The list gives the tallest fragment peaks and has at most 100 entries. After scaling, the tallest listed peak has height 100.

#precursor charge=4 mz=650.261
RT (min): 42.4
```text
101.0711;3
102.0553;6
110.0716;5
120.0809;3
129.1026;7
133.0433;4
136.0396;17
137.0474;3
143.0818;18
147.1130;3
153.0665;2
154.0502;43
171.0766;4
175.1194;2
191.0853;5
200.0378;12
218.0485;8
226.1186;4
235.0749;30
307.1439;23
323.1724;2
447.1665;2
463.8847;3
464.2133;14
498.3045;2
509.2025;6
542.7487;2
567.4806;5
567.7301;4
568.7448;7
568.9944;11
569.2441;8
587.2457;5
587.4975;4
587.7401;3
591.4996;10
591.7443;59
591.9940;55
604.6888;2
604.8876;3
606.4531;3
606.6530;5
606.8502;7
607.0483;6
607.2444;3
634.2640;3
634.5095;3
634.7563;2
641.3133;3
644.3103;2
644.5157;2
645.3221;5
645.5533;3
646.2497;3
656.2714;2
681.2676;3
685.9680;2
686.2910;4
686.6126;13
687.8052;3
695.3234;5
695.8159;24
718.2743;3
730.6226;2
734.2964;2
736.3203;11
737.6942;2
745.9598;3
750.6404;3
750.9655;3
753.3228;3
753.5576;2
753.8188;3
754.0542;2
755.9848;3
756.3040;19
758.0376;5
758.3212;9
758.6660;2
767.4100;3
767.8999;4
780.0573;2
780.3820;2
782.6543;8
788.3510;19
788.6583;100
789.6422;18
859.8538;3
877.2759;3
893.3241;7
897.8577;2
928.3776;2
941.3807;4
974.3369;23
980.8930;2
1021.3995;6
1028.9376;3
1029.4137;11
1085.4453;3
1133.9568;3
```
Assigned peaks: 147.1130 [y1 +K], 307.1439 [y2 +C(+57.02)], 509.2025 [y4 +SD], 893.3241 [y7 +SC(+57.02)H], 447.1665 [y7²⁺], 695.8159 [y11²⁺], 464.2133 [y11³⁺], 753.3228 [y12²⁺ +D], 897.8577 [y14²⁺ +C(+57.02)E], 941.3807 [y15²⁺ +S], 1021.3995 [y16²⁺ +C(+57.02)], 681.2676 [y16³⁺], 1133.9568 [y18²⁺ +PQ], 756.3040 [y18³⁺], 567.4806 [y18⁴⁺], 788.6583 [y19³⁺ +P], 591.7443 [y19⁴⁺], 235.0749 [b2 +SM(+15.99)], 129.1026 [y1-H2O], 171.0766 [b2-CH4SO], 634.2640 [p-CH4SO⁴⁺], 323.1724 [int PPQ], 498.3045 [int DIRL], 101.0711 [imm(Q)], 102.0553 [imm(E)], 110.0716 [imm(H)], 133.0433 [imm(C(cam))], 567.7301 [y18⁴⁺ iso1], 591.9940 [y19⁴⁺ iso1], 634.5095 [p-CH4SO⁴⁺ iso1], 634.7563 [p-CH4SO⁴⁺ iso2], 753.8188 [y12²⁺ iso1]
Sequence: SM(+15.99)PPQC(+57.02)SC(+57.02)EDIRLN(+0.98)SC(+57.02)HSDC(+57.02)K, probable
Modified residues: oxidation on M2, carbamidomethylation on C6, carbamidomethylation on C8, deamidation on N14, carbamidomethylation on C16 and carbamidomethylation on C20; Molecular formula: C99H160N32O40S5; Cleavages seen: 11 of 20

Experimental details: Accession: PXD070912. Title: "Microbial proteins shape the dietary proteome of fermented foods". Metaproteomic survey of 17 fermented foods, each analysed in triplicate, to measure how much microbial protein contributes to the food proteome. This subset holds three tempeh runs. Sample conditions: material: tempeh; extract: SDS lysate, S-Trap tryptic peptides. Peptides were produced with trypsin as the protease. Run on Orbitrap Exploris 480, fragmented with HCD.